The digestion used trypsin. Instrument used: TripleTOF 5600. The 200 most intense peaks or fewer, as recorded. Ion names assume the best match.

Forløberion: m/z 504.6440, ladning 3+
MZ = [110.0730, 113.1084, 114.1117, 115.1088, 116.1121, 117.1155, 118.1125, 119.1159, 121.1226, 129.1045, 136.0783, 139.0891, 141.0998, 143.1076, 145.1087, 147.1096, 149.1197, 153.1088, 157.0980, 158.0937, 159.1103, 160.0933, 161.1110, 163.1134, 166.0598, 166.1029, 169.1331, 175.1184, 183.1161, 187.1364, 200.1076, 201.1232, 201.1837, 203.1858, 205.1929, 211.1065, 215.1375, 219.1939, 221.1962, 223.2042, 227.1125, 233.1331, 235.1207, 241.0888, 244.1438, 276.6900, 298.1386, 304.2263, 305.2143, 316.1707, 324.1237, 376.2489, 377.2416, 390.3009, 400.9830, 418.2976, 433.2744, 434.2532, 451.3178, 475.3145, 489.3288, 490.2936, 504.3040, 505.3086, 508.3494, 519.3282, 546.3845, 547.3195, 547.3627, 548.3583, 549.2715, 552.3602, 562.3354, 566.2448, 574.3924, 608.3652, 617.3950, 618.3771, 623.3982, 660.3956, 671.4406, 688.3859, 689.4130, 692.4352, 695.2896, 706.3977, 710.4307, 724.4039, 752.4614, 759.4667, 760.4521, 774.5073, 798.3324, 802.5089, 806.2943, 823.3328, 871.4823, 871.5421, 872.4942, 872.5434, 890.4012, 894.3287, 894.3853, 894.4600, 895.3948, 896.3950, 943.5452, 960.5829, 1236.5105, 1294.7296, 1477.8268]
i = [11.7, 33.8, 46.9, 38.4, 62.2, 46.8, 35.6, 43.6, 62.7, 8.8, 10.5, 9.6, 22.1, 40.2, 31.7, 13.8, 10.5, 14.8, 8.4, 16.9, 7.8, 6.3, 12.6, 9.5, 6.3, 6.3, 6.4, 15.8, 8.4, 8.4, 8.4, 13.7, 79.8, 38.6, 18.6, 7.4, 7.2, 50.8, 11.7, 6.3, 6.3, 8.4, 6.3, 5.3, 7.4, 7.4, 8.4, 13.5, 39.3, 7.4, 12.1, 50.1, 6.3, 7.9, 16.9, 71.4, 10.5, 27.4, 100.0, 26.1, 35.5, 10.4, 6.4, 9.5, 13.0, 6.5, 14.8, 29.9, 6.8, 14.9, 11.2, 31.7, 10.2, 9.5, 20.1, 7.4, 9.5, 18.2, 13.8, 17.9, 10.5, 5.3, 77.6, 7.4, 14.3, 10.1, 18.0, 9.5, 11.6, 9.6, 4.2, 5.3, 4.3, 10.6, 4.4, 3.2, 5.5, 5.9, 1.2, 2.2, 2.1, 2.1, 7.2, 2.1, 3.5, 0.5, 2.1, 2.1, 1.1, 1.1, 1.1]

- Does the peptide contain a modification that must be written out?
  Yes, this peptide carries an iTRAQ 8-plex tag on the N-terminus and an iTRAQ 8-plex tag on K9.

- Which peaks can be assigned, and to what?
  y1 451.3178, y2 552.3602, y2 2+ 276.6900, y3 623.3982, y4 710.4307, b1 418.2976, b2 475.3145, b3 574.3924, b4 689.4130, b5 802.5089, b7 960.5829, y4-H2O 692.4352, a1 390.3009, a3 546.3845, a5 774.5073, whole tag 305.2143, tag reporter 113.1084, tag reporter 114.1117, tag reporter 115.1088, tag reporter 116.1121, tag reporter 117.1155, tag reporter 118.1125, tag reporter 119.1159, tag reporter 121.1226

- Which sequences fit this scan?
  [+304.2054]-LGVDISATK[+304.2054] (confidence 99%)

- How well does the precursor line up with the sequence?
  Calculation gives m/z 504.6466, hence an error of -5.2 ppm.

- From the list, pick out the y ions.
  y1, y2, y3 and y4.

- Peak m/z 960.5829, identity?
  What appears at m/z 960.5829 is b7, namely the first 7 residues (LGVDISA), charge 1+.

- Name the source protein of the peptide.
  Phenylalanine--tRNA ligase beta subunit (FARSB, Q9NSD9), residues 427 to 435.